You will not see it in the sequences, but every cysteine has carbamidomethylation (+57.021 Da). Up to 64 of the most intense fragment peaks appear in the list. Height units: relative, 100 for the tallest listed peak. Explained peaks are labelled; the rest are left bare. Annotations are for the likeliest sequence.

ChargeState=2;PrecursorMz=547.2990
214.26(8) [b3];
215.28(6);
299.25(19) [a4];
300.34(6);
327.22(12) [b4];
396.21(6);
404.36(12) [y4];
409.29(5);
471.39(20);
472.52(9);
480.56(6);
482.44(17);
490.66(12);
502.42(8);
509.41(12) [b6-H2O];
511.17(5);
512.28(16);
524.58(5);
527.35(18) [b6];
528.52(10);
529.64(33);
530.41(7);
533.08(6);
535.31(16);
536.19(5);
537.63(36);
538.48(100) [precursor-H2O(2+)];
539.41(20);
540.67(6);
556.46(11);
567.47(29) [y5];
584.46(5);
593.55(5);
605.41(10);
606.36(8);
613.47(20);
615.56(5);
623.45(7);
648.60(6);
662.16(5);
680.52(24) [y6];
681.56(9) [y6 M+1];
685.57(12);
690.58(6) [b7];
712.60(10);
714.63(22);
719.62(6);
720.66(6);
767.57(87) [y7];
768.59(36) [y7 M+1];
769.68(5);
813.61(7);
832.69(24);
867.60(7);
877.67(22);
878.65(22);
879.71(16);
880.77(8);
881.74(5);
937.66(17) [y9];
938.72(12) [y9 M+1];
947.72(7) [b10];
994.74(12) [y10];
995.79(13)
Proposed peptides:
1. VGGLSLYDAAK [99%]
Modifications: none; Matched intensity: 44%; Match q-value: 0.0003

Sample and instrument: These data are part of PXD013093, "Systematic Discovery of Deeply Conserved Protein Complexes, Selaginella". The biological source of the sample is Selaginella moellendorffii. The sample: run type: fraction series; material: green tissue; extract: native protein extract, size exclusion chromatography; fraction: SEC fraction 30. Proteins were digested with trypsin. The measurements were made on Orbitrap Fusion Lumos. Fragment tolerance: 0.5 m/z.